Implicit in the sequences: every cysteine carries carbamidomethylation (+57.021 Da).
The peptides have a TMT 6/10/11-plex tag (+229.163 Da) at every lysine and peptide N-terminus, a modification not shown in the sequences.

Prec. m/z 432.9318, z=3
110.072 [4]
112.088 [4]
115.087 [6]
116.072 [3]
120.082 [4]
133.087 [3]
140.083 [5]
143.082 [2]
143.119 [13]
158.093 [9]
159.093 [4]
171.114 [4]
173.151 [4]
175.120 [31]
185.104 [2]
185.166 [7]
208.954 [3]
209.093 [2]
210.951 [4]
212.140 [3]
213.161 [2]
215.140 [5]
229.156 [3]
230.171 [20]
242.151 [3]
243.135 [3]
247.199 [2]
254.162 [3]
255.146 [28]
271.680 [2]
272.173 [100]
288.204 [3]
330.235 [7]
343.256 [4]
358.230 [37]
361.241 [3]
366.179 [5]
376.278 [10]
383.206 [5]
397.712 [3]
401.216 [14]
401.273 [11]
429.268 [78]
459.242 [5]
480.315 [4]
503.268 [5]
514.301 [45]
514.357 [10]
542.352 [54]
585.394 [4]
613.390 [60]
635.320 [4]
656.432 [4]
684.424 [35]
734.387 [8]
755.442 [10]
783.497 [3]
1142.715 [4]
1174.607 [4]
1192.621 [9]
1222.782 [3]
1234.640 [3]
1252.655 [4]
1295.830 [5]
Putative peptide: QALAAVIEPR
Confidence: 99%
Modifications: only the fixed ones
Monoisotopic mass: 1295.7764 Da
Precursor mass error: -2.2 ppm
Protein's organism: Cupriavidus necator
Precursor neutral mass: 1295.774 Da
Assignments:
  112.088 imm(R-NH3)
  115.087 internal-AA-CO
  143.082 internal-AA
  143.119 internal-AV-CO
  158.093 y1-NH3
  171.114 internal-AV
  175.120 y1
  185.166 internal-VI-CO
  213.161 internal-VI
  215.140 internal-IE-CO
  230.171 whole tag
  242.151 internal-AAV
  243.135 internal-IE
  254.162 y2-H2O
  255.146 y2-NH3
  272.173 y2
  330.235 a1
  358.230 b1
  383.206 y3-H2O
  401.216 y3
  401.273 a2
  429.268 b2
  514.301 y4
  514.357 a3
  542.352 b3
  585.394 a4
  613.390 b4
  656.432 a5
  684.424 b5
  755.442 y7
  783.497 b6

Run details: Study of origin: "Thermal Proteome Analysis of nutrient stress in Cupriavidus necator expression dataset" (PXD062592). Sample organism: Cupriavidus necator H16. Sample details: strain: H16; material: cells. The sample was digested using trypsin. The mass spectrometer used for acquisition was Q Exactive. These are deconvoluted peaks, so an ion of higher charge, the precursor included, can appear at its 1+ m/z.